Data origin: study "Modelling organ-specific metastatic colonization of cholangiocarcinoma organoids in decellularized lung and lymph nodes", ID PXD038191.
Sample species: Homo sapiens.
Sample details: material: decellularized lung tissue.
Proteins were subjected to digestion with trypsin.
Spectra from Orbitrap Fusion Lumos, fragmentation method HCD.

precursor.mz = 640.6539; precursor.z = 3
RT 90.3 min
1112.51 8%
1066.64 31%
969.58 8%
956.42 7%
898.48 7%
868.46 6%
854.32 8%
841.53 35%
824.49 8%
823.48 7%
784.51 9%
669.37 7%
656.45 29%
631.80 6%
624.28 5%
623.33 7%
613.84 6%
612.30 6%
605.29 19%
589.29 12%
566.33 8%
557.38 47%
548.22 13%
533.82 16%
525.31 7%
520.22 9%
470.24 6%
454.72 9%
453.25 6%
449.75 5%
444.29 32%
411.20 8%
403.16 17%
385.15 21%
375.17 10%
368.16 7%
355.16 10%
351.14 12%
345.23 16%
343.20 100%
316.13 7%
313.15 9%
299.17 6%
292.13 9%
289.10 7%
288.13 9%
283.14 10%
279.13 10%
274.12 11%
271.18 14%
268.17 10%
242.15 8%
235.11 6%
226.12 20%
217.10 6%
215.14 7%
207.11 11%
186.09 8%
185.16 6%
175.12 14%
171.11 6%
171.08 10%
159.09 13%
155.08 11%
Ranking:
1. [-17.0265]-QGFSYQC[+57.0215]PQGQVIVAVR, near certain, 99%
Modifications: cyclisation to pyroglutamate on the N-terminus and carbamidomethylation on C7
Formula: C85H130N24O25S
Monoisotopic mass: 1918.9360 Da
Mass error: +2.0 ppm
Share of listed intensity explained: 52%
Backbone bonds with an ion: 12 of 16
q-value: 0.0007
Order taken from the database: Q1-F3, Y5-Q6, A15-V16
Marked peaks: internal VA 171.11; y(1) 175.12; internal QG 186.09; internal FS-CO 207.11; internal FS-H2O 217.10; internal PQ 226.12; internal FS 235.11; internal PQG 283.14; a(3) 288.13; internal QC[+57.0215] 289.10; internal YQ 292.13; b(3) 316.13; y(3) 345.23; a(4) 375.17; b(4)-H2O 385.15; b(4) 403.16; internal PQGQ 411.20; y(4) 444.29; y(10)-NH3 2+ 525.31; y(10) 2+ 533.82; b(5)-H2O 548.22; y(5) 557.38; y(11) 2+ 613.84; y(6) 656.45; y(7) 784.51; y(8) 841.53; b(7) 854.32; y(9) 969.58; y(10) 1066.64